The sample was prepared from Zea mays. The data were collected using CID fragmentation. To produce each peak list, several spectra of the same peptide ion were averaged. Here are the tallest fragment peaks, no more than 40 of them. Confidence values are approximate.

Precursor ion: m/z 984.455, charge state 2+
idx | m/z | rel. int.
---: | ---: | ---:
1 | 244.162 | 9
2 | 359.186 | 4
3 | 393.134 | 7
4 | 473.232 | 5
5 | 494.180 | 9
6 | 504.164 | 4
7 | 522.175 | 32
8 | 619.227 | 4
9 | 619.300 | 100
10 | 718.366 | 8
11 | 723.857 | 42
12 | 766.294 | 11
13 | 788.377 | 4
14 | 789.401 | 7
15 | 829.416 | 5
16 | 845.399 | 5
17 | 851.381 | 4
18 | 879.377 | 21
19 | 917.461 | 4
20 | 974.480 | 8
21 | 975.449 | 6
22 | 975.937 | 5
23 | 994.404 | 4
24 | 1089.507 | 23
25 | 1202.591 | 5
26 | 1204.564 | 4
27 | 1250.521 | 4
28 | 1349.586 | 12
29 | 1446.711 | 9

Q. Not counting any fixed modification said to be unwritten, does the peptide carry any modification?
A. Modified: yes (deamidation on N9).

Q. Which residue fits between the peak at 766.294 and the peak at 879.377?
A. A difference of 113.083 is observed; it matches leucine or isoleucine (L/I), residue mass 113.084.

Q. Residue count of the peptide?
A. Residues: 18.

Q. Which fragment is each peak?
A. y2 (244.162) | y3 (359.186) | y5 (619.300) | y6 (718.366) | y7 (789.401) | y8 (917.461) | y9 (974.480) | y10 (1089.507) | y11 (1202.591) | y13 (1446.711) | y13^2+ (723.857) | y14^2+ (788.377) | y16^2+ (845.399) | b4 (393.134) | b5 (522.175) | b6 (619.227) | b7 (766.294) | b8 (879.377) | b9 (994.404) | b12 (1250.521) | b13 (1349.586) | b5-H2O (504.164) | a5 (494.180) | a8 (851.381) | p-NH3^2+ (975.937) | int(PFIN(+0.98)) (473.232)

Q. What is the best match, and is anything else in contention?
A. DYGGEPFIN(+0.98)GQAVPYDPK - 98%